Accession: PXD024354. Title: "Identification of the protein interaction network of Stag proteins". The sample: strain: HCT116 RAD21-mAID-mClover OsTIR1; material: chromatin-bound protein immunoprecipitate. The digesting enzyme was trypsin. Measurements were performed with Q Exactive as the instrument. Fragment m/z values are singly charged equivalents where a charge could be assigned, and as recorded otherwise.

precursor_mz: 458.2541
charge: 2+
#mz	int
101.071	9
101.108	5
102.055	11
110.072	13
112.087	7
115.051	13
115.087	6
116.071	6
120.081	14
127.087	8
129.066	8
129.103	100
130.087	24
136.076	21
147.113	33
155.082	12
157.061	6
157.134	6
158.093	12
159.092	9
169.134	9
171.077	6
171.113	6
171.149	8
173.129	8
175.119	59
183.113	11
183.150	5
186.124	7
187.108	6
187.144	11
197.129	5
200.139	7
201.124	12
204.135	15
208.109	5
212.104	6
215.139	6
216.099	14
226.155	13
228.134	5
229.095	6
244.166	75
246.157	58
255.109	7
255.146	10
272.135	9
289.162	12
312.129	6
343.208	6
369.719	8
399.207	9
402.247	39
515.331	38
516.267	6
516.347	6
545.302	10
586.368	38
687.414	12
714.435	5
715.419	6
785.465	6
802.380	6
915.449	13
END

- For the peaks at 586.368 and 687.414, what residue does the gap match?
  Between the peaks lies a gap of 101.046, matching threonine (T), for which the residue mass is 101.048.

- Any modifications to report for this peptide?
  Nope.

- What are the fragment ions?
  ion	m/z
y1	175.119
y3	402.247
y5	586.368
y4	515.331
b2	115.051
y6	687.414
y1-NH3	158.093
y2	289.162
y2-NH3	272.135
immonium R-NH3	112.087
b4-H2O	312.129
b3	229.095

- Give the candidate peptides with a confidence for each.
  GGNTAILNR
Confidence: 99%

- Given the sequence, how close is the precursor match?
  The calculated m/z is 458.2540, so the error is +0.3 ppm.

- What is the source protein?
  Protocadherin Fat 1 (FAT1, Q14517), residues 102 to 110.

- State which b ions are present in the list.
  b2 and b3.